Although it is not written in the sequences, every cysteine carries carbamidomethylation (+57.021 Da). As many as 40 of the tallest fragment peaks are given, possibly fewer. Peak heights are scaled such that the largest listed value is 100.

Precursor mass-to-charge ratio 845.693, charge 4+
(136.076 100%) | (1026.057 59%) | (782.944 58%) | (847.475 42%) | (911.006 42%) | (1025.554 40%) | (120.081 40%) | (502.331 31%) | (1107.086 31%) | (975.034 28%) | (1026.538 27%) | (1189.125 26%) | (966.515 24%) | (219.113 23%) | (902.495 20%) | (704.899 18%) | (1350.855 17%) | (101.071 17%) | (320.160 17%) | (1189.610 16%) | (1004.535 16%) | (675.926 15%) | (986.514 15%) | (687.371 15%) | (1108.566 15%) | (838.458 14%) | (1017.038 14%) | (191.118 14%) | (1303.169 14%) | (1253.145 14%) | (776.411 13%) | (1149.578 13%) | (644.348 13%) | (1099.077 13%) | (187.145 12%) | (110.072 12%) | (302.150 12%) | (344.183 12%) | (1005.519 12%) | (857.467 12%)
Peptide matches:
  FATLTELVEYYTQQQGVLQDRDGTIIHLK: 90%
Intensity explained: 72% | Bonds covered: 11 of 28
Ion assignments: imm(Q) at 101.071 | imm(H) at 110.072 | imm(F) at 120.081 | imm(Y) at 136.076 | a2 at 191.118 | b2 at 219.113 | b3-H2O at 302.150 | b3 at 320.160 | internal LTE at 344.183 | y12^2 at 704.899 | b7 at 776.411 | y14^2 at 782.944 | y15-NH3^2 at 838.458 | b8-H2O at 857.467 | y16-NH3^2 at 902.495 | y16^2 at 911.006 | y17-NH3^2 at 966.515 | y17^2 at 975.034 | b9-H2O at 986.514 | b9 at 1004.535 | y18-NH3^2 at 1017.038 | y18^2 at 1025.554 | y18^2 isotope at 1026.057 | y19^2 at 1107.086 | b10-H2O at 1149.578 | y21^2 at 1253.145

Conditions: Origin (species): Homo sapiens. The sample: strain: Jurkat; extract: K-GG peptide immunoprecipitation; method: SILAC triple labelling (light/medium/heavy), basic reversed-phase fractionation; fraction: basic reversed-phase fraction 1. Proteins were cut into peptides with trypsin. Precursors were fragmented using HCD.